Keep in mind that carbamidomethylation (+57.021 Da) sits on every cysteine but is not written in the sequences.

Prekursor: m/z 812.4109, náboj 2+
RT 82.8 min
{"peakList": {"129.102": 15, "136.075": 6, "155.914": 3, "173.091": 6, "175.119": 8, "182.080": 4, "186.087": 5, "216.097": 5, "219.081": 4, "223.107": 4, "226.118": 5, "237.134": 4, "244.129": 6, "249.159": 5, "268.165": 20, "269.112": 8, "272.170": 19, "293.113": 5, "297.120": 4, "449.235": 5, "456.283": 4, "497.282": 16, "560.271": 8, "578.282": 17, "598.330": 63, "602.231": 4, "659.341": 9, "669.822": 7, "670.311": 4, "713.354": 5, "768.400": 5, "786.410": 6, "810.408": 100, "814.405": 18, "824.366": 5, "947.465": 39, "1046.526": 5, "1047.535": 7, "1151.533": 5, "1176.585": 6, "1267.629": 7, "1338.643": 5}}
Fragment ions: y1 +R at 175.119 | y2 +P at 272.170 | y4 +PQ at 497.282 | y5 +T at 598.330 | y6 +D at 713.354 | y7 +P at 810.408 | y8 +H at 947.465 | y9 +V at 1046.526 | y11 +YE at 1338.643 | y11(2+) at 669.822 | b2 +AT at 173.091 | b4 +IY at 449.235 | b5 +E at 578.282 | b7 +VH at 814.405 | b3-H2O at 268.165 | b5-H2O at 560.271 | b6-H2O at 659.341 | a7 at 786.410 | internal-PQ at 226.118 | internal-VH at 237.134 | internal-YE at 293.113 | imm. Y at 136.075
Best match: ATIYEVHPDTPQPR (prob. 0.99)
Modified residues: none; Monoisotopic mass: 1622.8053 Da; Intensity explained: 77%; Cleavages seen: 11 of 13; Measured neutral mass: 1622.807 Da

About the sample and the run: Sampled organism(s): Phormidium sp. OSCR. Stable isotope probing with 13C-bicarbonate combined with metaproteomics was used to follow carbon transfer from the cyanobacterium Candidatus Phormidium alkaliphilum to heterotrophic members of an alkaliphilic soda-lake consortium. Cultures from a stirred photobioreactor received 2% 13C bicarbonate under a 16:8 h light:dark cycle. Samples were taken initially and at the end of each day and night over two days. Conditions of this sample: material: cell pellet; treatment: 13C-bicarbonate (2% 13C); setting: stirred photobioreactor, 16:8 h light:dark. Cleavage enzyme: trypsin. Mass spectrometer Q Exactive, fragmentation HCD.